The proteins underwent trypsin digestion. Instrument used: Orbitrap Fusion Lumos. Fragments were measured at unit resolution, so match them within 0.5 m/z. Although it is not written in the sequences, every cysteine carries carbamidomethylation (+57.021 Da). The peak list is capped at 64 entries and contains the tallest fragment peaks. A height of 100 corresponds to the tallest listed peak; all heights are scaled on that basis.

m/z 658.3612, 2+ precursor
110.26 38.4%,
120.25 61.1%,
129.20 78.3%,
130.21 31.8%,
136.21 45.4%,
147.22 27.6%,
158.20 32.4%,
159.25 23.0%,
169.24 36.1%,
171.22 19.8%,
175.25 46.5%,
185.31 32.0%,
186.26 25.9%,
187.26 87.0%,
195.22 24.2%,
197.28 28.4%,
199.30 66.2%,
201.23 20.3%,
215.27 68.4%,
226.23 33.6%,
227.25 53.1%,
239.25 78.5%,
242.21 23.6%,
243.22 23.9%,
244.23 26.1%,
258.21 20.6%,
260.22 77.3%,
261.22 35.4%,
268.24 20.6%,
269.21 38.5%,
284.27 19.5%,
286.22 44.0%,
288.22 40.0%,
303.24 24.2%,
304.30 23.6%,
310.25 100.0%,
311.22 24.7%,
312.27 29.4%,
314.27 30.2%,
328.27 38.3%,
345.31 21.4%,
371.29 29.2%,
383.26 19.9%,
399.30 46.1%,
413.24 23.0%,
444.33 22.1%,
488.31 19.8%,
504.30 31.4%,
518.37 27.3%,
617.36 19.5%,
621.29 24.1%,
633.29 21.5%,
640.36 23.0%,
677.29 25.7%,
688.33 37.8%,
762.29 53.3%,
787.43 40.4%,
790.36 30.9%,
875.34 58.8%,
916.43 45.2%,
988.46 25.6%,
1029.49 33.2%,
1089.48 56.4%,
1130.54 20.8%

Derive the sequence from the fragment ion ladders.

Precursor at m/z 658.3612 and 2+, hence neutral mass 1314.708 Da.

y ions read from the C-terminal end; the starting point is water plus a proton (19.018):
y1 175.25: +156.23 = R
y? 504.30: +329.05 = a gap of unknown composition
y? 633.29: +128.99 = E
y? 762.29: +129.00 = E
y? 875.34: +113.05 = L/I
y? 988.46: +113.12 = L/I
y? 1089.48: +101.02 = T
Delta (MH+ - last y): 226.24 = maybe E + P, or L/I + L/I; order not shown

From a start of one proton (1.007), the b ions read from the N-terminal end:
b2 227.25: +226.24 = maybe E + P, or L/I + L/I; order not shown
b3 328.27: +101.02 = T

Partial sequence: {226.24}TLLEE{329.05}R. L = Leu or Ile.

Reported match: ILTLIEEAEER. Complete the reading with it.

Gap 226.24 -> IL (226.168)
Gap 329.05 -> AEE (329.122)
Peptide mass: 1314.703 Da (calculated).

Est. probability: 99%
Peak identities:
mz,ion
175.25,y1+
504.30,y4+
633.29,y5+
762.29,y6+
875.34,y7+
988.46,y8+
1089.48,y9+
227.25,b2+
328.27,b3+
310.25,b3-H2O+
199.30,a2+
413.24,a4+